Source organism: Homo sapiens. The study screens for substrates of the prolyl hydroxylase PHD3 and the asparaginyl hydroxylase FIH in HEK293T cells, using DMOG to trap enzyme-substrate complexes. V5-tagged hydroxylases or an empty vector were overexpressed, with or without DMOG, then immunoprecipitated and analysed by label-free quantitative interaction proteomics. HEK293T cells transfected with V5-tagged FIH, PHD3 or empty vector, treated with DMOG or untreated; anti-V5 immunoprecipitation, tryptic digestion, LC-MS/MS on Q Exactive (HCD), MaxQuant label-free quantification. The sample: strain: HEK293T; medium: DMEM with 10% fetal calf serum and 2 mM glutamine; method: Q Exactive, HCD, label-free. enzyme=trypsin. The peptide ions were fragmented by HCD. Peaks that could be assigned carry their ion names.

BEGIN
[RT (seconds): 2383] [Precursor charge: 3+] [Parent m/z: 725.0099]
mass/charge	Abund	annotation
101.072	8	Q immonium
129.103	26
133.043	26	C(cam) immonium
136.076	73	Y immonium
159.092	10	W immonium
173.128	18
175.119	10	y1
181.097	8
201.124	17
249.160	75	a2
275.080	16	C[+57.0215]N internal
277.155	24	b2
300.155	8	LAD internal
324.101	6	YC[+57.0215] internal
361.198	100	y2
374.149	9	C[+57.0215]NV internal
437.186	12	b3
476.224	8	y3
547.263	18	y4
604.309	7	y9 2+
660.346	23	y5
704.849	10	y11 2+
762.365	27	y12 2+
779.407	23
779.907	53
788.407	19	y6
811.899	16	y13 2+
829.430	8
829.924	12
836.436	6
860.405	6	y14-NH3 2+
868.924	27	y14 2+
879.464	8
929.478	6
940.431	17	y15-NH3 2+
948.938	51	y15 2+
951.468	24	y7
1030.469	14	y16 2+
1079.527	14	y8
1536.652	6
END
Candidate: LYC[+57.0215]NVDSNKQYQLADWR
Confidence in the match: 99%
PTMs: carbamidomethylation on C3
Molecular formula: C95H141N27O30S
Calculated mass: 2172.0058 Da
Protein match: Exosome complex component 10 (EXOSC10, Q01780)
Residues: 409-425
Protein's organism: Homo sapiens
Measured neutral mass: 2172.008 Da
Order not shown by the fragments: S7-N8